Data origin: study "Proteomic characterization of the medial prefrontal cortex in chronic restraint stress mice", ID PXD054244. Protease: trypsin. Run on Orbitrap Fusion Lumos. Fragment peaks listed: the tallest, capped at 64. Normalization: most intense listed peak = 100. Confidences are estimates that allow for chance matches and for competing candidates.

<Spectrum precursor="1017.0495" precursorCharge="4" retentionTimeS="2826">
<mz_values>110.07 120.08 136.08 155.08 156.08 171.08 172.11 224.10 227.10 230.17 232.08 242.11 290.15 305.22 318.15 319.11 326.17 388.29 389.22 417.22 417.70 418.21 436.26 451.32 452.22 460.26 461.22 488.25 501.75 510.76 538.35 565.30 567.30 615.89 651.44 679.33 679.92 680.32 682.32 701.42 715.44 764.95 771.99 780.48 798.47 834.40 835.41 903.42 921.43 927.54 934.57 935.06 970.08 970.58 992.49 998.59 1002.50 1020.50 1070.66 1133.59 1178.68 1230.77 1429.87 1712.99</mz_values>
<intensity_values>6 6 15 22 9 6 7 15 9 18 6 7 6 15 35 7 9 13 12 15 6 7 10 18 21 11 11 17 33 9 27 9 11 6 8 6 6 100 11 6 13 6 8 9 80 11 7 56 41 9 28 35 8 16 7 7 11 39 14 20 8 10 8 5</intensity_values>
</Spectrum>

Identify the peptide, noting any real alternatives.
#1 [TMTpro]-MEDPGSVLSTAC[Carbamidomethyl]GTPGYVAPEVLAQK[TMTpro]PYSK[TMTpro], 0.99

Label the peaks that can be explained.
Imm-Y (136.08), internal-PG (155.08), internal-PGS-H2O (224.10), internal-PE (227.10), internal-AC[Carbamidomethyl] (232.08), internal-PGS (242.11), intact tag (305.22), internal-PGY (318.15), internal-C[Carbamidomethyl]GT (319.11), internal-PEV (326.17), internal-PGYV (417.22), b1 (436.26), y1 (451.32), internal-PGYVA (488.25), y2 (538.35), b2 (565.30), y5++ (615.89), y6++ (679.92), b3 (680.32), y3 (701.42), y7++ (715.44), y8++ (771.99), y4 (798.47), b5 (834.40), b6-H2O (903.42), b6 (921.43), y11++ (934.57), y11++ isotope (935.06), y12++ (970.08), y12++ isotope (970.58), b7-H2O (1002.50), b7 (1020.50), b8 (1133.59), y5 (1230.77), y7 (1429.87)